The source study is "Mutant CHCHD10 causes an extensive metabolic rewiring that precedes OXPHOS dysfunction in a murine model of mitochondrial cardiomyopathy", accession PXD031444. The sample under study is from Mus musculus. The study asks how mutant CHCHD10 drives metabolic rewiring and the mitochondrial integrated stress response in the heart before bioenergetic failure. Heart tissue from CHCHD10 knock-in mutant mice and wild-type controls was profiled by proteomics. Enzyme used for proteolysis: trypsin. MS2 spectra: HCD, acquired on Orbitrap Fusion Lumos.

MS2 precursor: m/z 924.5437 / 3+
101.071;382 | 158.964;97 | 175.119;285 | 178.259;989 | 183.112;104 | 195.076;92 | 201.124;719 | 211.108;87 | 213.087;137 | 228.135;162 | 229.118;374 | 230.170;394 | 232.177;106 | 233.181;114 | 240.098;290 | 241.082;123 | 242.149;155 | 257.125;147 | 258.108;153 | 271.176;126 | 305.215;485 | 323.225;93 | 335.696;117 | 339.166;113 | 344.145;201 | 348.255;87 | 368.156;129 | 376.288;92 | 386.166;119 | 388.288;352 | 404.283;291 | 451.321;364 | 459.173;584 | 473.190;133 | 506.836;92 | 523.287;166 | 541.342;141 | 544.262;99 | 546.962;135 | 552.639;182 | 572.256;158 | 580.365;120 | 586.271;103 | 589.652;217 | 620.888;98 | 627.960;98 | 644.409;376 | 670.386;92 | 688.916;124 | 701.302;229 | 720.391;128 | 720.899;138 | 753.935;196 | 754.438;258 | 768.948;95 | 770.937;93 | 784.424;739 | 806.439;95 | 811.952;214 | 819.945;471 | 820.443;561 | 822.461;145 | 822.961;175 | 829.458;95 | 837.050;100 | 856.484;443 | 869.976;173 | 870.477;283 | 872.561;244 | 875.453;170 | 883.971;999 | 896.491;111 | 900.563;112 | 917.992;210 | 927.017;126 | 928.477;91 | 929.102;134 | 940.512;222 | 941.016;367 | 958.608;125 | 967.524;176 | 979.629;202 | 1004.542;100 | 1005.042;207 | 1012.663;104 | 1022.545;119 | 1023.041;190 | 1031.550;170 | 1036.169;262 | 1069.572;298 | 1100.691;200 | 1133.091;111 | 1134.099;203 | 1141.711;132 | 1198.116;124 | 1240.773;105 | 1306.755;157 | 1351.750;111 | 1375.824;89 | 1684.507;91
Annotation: 201.124 [a2], 459.173 [b4], 305.215 [cleaved tag], 229.118 [b2], 451.321 [y1], 1036.169 [y10^2], 872.561 [y7^2], 701.302 [b6], 979.629 [y9^2], 344.145 [b3], 1100.691 [y11^2], 572.256 [b5], 929.102 [y8^2], 473.190 [int. DDLE], 1141.711 [y4], 580.365 [y2], 1240.773 [y5], 1012.663 [y3], 837.050 [y6^2], 544.262 [a5], 620.888 [y5^2], 506.836 [y3^2], 211.108 [b2-H2O]
Suggested sequence: DIDDLELTLAK[TMTpro]VEK[TMTpro]EK[TMTpro] (99%)
Mods: a TMTpro tag on K11, a TMTpro tag on K14 and a TMTpro tag on K16; Molecular formula: C105[13C]21H214N22[15N]6O39; Monoisotopic mass: 2770.6150 Da; Precursor mass error: -2.1 ppm; Bond coverage: 14 of 15; Measured neutral mass: 2770.609 Da; Stretches of unproven order: D1-I2